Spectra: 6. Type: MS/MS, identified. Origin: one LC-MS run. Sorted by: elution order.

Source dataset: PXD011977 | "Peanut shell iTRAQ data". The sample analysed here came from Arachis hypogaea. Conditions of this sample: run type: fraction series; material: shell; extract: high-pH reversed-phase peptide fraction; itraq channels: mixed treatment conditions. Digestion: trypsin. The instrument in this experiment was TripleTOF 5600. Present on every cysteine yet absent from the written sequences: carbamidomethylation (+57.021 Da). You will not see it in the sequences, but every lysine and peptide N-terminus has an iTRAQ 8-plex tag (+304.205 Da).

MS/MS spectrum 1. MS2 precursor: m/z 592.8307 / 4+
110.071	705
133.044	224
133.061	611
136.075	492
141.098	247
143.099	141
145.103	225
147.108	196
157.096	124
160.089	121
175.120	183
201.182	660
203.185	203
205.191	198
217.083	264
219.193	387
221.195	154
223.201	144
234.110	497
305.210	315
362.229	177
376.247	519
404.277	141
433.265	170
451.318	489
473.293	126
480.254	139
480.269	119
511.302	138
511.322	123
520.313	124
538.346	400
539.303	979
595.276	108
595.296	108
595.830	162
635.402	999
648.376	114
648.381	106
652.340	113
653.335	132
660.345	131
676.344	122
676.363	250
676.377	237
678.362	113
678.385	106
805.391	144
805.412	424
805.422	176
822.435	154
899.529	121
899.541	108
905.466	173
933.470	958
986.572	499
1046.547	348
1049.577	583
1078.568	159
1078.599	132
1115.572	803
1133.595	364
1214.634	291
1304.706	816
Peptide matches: {"RGALGGTCLNVGCIPSK": 0.90}
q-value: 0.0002 | Order not fixed by the main ion series: R1-G5, G6-L9, V11-I14
Interpreted peaks: 635.402 = y3; 1304.706 = b10; 451.318 = y1; 538.346 = y2; 305.210 = cleaved tag; 133.044 = imm C(cam); 805.422 = y12++; 595.830 = b9++; 899.541 = b7-H2O

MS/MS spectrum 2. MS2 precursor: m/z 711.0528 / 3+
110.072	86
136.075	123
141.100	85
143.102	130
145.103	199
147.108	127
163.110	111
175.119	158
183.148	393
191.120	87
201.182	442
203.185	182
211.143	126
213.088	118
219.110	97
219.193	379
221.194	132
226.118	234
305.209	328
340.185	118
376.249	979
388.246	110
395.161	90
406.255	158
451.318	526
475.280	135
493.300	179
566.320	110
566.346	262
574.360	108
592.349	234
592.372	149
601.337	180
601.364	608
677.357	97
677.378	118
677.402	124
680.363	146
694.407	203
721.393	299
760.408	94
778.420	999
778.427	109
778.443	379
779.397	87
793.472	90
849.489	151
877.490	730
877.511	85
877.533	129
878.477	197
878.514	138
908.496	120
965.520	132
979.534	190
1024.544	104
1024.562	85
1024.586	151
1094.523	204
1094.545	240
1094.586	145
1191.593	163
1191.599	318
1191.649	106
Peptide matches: {"TSVEGVFAAGDVQDK": 0.99}
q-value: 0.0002 | From protein: Thioredoxin reductase (Ahy_Scaffold1g107240, A0A444WV29) | Order not fixed by the main ion series: none
Interpreted peaks: 877.490 = b6; 451.318 = y1; 721.393 = b4; 566.346 = y2; 592.349 = b3; 694.407 = y3; 493.300 = b2; 406.255 = b1; 475.280 = b2-H2O; 965.520 = y6; 908.496 = y5; 677.378 = y10++; 778.427 = b5; 574.360 = b3-H2O; 760.408 = b5-H2O; 793.472 = y4; 1024.562 = b7

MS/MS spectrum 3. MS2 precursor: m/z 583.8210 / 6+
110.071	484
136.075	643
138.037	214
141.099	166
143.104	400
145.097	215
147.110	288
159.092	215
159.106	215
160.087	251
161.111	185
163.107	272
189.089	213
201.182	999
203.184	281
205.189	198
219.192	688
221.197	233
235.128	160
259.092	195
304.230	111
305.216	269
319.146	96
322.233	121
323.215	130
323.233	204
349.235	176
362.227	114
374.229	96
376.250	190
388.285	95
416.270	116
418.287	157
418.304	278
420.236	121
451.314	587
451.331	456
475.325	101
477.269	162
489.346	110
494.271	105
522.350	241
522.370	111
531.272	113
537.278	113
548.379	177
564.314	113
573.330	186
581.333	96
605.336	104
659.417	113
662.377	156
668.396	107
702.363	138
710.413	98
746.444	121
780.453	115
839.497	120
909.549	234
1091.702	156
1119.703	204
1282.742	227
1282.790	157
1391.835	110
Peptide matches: {"DGKPIYHFLGTSTFSEYTVSHAK": 0.90}
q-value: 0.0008 | From protein: Alcohol dehydrogenase 1 (Ahy_B08g094338, A0A444Y8L6) | Order not fixed by the main ion series: P4-I5, F8-V19
Interpreted peaks: 136.075 = imm Y; 451.314 = y1; 110.071 = imm H; 522.350 = y2; 909.549 = b3; 1282.742 = b6; 1119.703 = b5; 477.269 = b2; 1091.702 = a5; 420.236 = b1; 746.444 = y4; 659.417 = y3; 710.413 = b7++

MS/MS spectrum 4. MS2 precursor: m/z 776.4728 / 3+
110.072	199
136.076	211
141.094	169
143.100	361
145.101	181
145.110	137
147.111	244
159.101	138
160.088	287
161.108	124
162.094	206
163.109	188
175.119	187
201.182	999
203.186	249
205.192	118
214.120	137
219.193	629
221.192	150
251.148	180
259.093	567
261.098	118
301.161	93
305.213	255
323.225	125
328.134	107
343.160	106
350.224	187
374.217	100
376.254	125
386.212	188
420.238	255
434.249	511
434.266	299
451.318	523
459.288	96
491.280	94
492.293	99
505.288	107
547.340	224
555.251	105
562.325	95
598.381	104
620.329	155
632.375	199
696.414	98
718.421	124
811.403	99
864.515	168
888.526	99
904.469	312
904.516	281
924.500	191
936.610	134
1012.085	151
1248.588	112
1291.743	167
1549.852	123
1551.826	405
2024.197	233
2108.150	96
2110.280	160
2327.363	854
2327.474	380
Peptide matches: {"ELVELPLRHPQLFK": 0.90}
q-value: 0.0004 | Order not fixed by the main ion series: V3-L5, P6-H9, P10-L12
Interpreted peaks: 451.318 = y1; 434.249 = b1; 305.213 = cleaved tag; 547.340 = b2; 110.072 = imm H; 598.381 = y2; 888.526 = b5; 696.414 = b9++

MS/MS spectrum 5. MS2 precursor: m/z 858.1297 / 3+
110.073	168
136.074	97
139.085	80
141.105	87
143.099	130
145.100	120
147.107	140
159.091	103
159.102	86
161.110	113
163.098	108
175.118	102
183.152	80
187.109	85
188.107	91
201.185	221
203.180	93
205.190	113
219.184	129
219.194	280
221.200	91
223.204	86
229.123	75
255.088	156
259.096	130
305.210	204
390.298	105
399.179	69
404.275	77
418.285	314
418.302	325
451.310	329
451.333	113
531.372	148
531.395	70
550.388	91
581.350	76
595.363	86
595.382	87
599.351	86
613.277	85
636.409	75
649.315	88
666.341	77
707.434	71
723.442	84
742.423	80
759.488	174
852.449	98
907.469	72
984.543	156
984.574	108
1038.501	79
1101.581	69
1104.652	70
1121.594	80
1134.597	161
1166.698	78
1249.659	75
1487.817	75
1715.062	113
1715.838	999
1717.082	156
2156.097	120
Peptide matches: {"IIIDTYGGWGAHGGGAFSGK": 0.90}
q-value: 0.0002 | Order not fixed by the main ion series: I3-D4, T5-W9, G10-A11, G13-A16, S18-G19
Interpreted peaks: 451.310 = y1; 418.302 = b1; 305.210 = cleaved tag; 759.488 = b4; 110.073 = imm H; 984.543 = y8; 531.372 = b2; 390.298 = a1; 159.091 = imm W; 852.449 = prec-NH3+++; 136.074 = imm Y; 595.363 = y3; 1121.594 = y9; 742.423 = y4; 1249.659 = y11

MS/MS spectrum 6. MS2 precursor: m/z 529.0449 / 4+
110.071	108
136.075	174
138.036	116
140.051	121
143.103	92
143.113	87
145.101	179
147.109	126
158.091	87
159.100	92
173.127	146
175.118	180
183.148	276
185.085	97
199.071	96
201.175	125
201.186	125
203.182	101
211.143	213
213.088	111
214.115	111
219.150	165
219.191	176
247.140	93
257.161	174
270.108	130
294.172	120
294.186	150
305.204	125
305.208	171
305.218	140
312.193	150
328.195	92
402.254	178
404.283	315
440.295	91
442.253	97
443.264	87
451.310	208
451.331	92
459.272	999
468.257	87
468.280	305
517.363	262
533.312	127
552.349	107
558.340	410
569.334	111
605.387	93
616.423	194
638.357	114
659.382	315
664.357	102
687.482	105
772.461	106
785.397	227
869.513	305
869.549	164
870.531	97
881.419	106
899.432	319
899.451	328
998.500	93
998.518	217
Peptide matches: {"YTSENVFVPLTVGGGIR": 0.99}
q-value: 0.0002 | Order not fixed by the main ion series: S3-E4, F7-V8, G13-I16
Interpreted peaks: 459.272 = y5; 558.340 = y6; 899.432 = b5; 659.382 = y7; 869.513 = y9; 468.280 = b1; 785.397 = b4; 998.518 = b6; 175.118 = y1; 136.075 = imm Y; 312.193 = int. PLT; 638.357 = b3-H2O; 569.334 = b2; 772.461 = y8; 881.419 = b5-H2O; 328.195 = y3-NH3; 158.091 = y1-NH3; 443.264 = int. VFVP